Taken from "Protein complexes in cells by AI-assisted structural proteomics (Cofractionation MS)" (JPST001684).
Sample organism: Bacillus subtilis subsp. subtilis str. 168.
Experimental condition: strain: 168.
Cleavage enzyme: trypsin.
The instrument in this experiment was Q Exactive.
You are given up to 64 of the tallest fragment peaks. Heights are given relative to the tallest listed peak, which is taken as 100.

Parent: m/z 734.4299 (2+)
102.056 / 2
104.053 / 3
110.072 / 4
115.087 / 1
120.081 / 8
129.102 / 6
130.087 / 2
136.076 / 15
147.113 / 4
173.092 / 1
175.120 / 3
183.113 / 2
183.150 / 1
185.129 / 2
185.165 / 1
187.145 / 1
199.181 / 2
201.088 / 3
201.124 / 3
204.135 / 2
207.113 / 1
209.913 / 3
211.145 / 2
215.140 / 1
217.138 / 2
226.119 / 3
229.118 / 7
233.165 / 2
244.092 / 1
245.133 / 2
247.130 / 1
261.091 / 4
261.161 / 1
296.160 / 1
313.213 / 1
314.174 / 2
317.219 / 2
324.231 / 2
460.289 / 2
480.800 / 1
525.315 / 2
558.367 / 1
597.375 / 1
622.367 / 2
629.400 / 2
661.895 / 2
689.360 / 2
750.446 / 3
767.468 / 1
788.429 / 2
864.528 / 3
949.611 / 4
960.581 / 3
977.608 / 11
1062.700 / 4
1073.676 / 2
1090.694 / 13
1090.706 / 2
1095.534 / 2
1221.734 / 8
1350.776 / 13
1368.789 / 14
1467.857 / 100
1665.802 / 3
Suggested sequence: RRPMILPIIMEV
P(correct): 0.99
PTMs: none
Calculated mass: 1466.8465 Da
Precursor error: -0.9 ppm
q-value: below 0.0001
Protein: Ribonuclease J1 (rnjA, Q45493)
Measured neutral mass: 1466.845 Da
Peak assignments:
1467.857 parent
1090.694 b9
1350.776 b11
977.608 b8
1221.734 b10
229.118 y2-H2O
1062.700 a9
949.611 a8
750.446 b6-NH3
960.581 b8-NH3
864.528 b7
104.053 imm. M
324.231 int ILP
102.056 imm. E
1073.676 b9-NH3
767.468 b6
247.130 y2
480.800 b8-NH3++
313.213 b2